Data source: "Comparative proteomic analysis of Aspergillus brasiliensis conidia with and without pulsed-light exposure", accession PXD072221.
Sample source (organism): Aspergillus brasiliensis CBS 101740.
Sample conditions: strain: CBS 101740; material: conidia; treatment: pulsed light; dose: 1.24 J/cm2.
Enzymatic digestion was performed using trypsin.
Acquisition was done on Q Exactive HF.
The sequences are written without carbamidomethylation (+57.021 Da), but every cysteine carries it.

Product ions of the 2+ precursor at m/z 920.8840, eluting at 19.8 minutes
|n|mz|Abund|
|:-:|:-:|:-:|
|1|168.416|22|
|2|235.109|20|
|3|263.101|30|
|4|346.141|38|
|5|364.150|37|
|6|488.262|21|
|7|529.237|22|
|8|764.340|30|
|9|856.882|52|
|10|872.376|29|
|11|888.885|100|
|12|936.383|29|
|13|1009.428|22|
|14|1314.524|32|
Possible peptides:
1. DFTVSAM[Oxidation]HGDM[Oxidation]EQGQR (fairly confident, 90%)
Mods: oxidation on M7 and oxidation on M11; Error: +1.0 ppm; Intensity explained: 63%; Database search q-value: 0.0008; Protein: RNA helicase (ASPBRDRAFT_378472, A0A1L9UVV3); Species: Aspergillus brasiliensis; Measured neutral mass: 1839.753 Da; Order not fixed by the main ion series: D1-F2, V4-H8, G9-D10, M11-E12, Q13-R16
Peak labels: 235.109 (a2); 263.101 (b2); 346.141 (b3-H2O); 364.150 (b3); 488.262 (y4); 764.340 (y6); 888.885 (precursor-CH4SO++); 936.383 (y8)